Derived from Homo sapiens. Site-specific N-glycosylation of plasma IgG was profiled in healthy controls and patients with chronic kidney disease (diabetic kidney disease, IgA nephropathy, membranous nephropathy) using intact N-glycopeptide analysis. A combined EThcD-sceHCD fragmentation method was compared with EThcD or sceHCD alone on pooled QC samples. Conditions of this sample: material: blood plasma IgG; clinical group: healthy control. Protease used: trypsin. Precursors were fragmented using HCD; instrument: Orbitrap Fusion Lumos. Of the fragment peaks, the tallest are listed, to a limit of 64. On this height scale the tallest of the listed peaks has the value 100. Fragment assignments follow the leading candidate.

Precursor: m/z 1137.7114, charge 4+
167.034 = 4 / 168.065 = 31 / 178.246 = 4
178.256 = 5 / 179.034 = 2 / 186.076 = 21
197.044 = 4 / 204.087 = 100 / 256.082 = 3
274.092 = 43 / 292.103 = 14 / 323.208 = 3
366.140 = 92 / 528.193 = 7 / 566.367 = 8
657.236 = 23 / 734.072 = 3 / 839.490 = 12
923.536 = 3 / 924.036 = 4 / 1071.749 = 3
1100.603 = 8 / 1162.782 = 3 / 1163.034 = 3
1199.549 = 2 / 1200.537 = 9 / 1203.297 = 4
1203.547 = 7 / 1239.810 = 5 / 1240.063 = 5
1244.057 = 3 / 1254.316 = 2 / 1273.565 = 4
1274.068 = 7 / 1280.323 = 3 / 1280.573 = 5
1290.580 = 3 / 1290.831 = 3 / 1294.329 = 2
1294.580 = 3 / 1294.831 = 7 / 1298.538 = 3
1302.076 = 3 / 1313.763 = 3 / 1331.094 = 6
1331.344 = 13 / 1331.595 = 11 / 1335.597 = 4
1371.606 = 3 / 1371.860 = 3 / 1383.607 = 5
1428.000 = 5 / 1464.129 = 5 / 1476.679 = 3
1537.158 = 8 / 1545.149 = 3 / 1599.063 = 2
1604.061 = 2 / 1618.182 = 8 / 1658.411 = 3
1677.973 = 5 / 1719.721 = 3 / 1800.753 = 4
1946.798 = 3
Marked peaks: none made
Proposed peptide: unknown
Precursor neutral mass: 4546.816 Da